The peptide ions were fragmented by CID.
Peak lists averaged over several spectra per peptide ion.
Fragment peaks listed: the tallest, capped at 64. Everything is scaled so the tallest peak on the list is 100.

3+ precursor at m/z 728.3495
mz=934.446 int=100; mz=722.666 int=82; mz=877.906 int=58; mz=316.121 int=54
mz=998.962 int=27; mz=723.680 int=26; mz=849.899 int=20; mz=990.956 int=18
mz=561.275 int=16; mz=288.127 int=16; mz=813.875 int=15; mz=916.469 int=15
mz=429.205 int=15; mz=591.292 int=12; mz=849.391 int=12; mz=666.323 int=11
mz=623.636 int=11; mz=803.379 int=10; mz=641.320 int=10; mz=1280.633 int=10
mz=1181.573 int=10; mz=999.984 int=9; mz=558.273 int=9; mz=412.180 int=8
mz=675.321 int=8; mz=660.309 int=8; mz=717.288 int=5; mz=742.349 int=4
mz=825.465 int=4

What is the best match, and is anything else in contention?
WELGAC[Carbamidomethyl]WVQHLQNPTSEK
Probability correct: 0.99
Also possible: n/a

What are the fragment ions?
y(16)²⁺ = 934.446 | p-NH3³⁺ = 722.666 | y(15)²⁺ = 877.906 | b(2) = 316.121 | y(17)²⁺ = 998.962 | y(14)²⁺ isotope = 849.899 | y(5) = 561.275 | a(2) = 288.127 | y(13)²⁺ = 813.875 | y(8) = 916.469 | b(3) = 429.205 | y(10)²⁺ = 591.292 | y(14)²⁺ = 849.391 | y(7) = 803.379 | y(11) = 1280.633 | y(10) = 1181.573 | y(6) = 675.321 | b(6) = 717.288

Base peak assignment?
The identity of the m/z 934.446 peak is y(16)²⁺: the last 16 residues (LGACWVQHLQNPTSEK), charge 2+.

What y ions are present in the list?
y5, y6, y7, y8, y10, y11, y13, y14, y15, y16 and y17.

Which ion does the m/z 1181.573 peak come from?
The ion y(10) accounts for m/z 1181.573: the last 10 residues (QHLQNPTSEK), charge 1+.